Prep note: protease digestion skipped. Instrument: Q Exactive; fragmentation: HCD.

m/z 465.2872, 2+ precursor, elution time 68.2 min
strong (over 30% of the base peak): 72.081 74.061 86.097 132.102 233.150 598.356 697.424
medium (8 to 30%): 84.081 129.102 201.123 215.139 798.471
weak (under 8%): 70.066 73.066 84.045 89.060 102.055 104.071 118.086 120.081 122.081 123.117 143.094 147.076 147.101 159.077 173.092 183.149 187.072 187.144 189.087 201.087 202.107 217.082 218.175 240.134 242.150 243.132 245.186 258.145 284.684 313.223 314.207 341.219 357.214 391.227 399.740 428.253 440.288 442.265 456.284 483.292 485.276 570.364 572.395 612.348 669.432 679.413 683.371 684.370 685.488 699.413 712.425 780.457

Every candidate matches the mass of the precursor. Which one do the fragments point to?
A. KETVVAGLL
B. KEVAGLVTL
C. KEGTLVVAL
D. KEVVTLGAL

Option B, KEVAGLVTL. Matched b and y ions by option: 5 for A, 10 for B, 4 for C and 6 for D.

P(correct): 0.99
Peak identities: V immonium 72.081, T immonium 74.061, E-18 immonium 84.045, K-17 immonium 84.081, L/I immonium 86.097, E immonium 102.055, y1 132.102, internal-VT 201.123, y2-18 215.139, y2 233.150, b2-18 240.134, internal-AGL 242.150, b2 258.145, y3-18 314.207, internal-VAGL 341.219, b3 357.214, b8-17(2+) 391.227, b8(2+) 399.740, b4 428.253, precursor-18(2+) 456.284, b5 485.276, a6 570.364, b6 598.356, a7 669.432, b7-18 679.413, b7 697.424, b8-18 780.457, b8 798.471